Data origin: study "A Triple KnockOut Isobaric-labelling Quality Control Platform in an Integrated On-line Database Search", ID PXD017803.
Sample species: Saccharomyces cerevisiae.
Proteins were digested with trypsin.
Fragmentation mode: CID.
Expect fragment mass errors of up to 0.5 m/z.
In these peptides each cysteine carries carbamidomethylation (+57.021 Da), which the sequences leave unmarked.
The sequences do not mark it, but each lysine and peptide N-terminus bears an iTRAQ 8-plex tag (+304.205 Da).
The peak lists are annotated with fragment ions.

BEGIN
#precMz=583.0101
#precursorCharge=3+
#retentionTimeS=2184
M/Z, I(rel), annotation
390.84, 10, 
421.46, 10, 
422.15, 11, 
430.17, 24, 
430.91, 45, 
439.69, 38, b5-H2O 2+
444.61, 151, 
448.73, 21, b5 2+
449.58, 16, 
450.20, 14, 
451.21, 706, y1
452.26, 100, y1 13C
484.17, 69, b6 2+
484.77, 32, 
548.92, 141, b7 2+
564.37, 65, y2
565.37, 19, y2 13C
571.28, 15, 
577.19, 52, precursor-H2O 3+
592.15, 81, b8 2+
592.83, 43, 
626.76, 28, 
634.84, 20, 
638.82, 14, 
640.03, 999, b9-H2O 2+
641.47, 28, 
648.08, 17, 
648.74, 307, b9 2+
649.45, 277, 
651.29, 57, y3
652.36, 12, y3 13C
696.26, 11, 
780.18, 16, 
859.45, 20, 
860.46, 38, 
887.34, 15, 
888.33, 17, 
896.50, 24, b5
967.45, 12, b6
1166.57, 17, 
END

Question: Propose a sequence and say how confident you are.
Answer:
1. DLYSLAESIK: 99%

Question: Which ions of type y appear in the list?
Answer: y1, y2 and y3.